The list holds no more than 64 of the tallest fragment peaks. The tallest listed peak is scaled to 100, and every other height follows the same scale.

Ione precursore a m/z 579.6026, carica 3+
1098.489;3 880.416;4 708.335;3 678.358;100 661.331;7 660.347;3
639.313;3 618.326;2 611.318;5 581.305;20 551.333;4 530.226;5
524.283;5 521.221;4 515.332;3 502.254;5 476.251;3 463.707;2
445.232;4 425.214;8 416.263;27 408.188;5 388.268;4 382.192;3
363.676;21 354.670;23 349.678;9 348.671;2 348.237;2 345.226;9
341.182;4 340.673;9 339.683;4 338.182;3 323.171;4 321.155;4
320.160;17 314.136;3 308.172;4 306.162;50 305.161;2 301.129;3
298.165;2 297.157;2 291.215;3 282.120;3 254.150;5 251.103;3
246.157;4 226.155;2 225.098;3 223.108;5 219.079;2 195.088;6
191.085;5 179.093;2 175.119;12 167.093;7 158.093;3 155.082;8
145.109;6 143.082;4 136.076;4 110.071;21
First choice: [iTRAQ4plex]-YHGHSMSDPGVSYR, firm, 99%
Precursor error: +0.1 ppm
Share of listed intensity explained: 69%
Backbone bonds with an ion: 12 of 13
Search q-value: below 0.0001
Annotated peaks: y6 678.358, b5-H2O++ 354.670, b5++ 363.676, immonium H 110.071, y5 581.305, b4++ 320.160, y1 175.119, internal PG 155.082, y3 425.214, y6-NH3 661.331, internal HG-CO 167.093, internal HG 195.088, whole tag 145.109, y4 524.283, b3 502.254, internal SY-CO 223.108, a4 611.318, internal PGV 254.150, y3-NH3 408.188, internal SM-CO 191.085, b8++ 530.226, y6++ 339.683, internal PGVS 341.182, b2 445.232, y2-NH3 321.155, b1 308.172, y8 880.416, b8-H2O++ 521.221, immonium Y 136.076, y1-NH3 158.093, b4 639.313, y6-H2O 660.347, y2 338.182, internal HS 225.098, y10 1098.489, internal SY 251.103, internal GHS 282.120, b5-H2O 708.335, b7-H2O++ 463.707, internal SM 219.079

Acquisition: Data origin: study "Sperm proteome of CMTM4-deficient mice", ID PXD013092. The analysed material came from Mus musculus. The proteins underwent trypsin digestion. Spectrometer: Q Exactive.